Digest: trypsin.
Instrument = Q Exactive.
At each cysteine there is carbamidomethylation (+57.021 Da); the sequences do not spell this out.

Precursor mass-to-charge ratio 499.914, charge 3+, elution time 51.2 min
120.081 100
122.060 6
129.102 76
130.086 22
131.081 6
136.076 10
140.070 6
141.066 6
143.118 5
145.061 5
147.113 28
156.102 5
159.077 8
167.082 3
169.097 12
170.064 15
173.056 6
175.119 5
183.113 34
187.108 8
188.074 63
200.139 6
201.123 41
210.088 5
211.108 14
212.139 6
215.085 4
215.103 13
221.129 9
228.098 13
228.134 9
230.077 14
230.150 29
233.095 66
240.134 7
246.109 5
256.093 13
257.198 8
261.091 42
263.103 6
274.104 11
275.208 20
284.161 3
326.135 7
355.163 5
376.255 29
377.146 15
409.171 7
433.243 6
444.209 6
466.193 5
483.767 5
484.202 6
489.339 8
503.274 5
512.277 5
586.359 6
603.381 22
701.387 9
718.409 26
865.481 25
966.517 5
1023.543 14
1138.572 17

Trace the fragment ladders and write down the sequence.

Precursor m/z 499.914 at 3+ works out to 1496.720 Da neutral mass.

The y series is read from the C-terminus and starts from water plus a proton (19.018):
y1 147.113: +128.095 = K
y2 275.208: +128.095 = K
y3 376.255: +101.047 = T
y4 489.339: +113.084 = L/I
y5 603.381: +114.042 = N
y6 718.409: +115.028 = D
y7 865.481: +147.072 = F
y8 966.517: +101.036 = T
y9 1023.543: +57.026 = G
y10 1138.572: +115.029 = D
The gap from the last y ion to the whole peptide (MH+) is 359.16, which corresponds to a gap (residues unknown)

What the steps support is [359.16]DGTFDNLTKK; they leave the rest open. Leu and Ile weigh the same, so both are written L.

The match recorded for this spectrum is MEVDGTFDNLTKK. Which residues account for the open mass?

The gap of 359.16 is MEV, calculated 359.151.
The whole peptide comes to 1496.718 Da, against 1496.720 measured.

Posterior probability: 0.99
Matched peaks:
- imm(F), 120.081
- y1-H2O, 129.102
- a2, 233.095
- b2, 261.091
- int(TK), 230.150
- y3, 376.255
- y1, 147.113
- y6, 718.409
- y7, 865.481
- y5, 603.381
- y1-NH3, 130.086
- y2, 275.208
- y10, 1138.572
- int(FDN), 377.146
- int(DN), 230.077
- y9, 1023.543
- int(VD), 215.103
- int(DGT-H2O), 256.093
- int(DGT), 274.104
- int(NL), 228.134
- y6-NH3, 701.387
- y4, 489.339
- int(GT), 159.077
- y2-H2O, 257.198
- int(VD-CO), 187.108
- int(FD), 263.103
- int(TK-H2O), 212.139
- int(GT-H2O), 141.066
- int(GT-CO), 131.081
- y5-NH3, 586.359
- int(NL-CO), 200.139
- y7^2, 433.243
- int(DG), 173.056
- int(DNLT), 444.209
- y9-H2O^2, 503.274
- y8^2, 483.767
- int(DG-CO), 145.061
- y9^2, 512.277
- y8, 966.517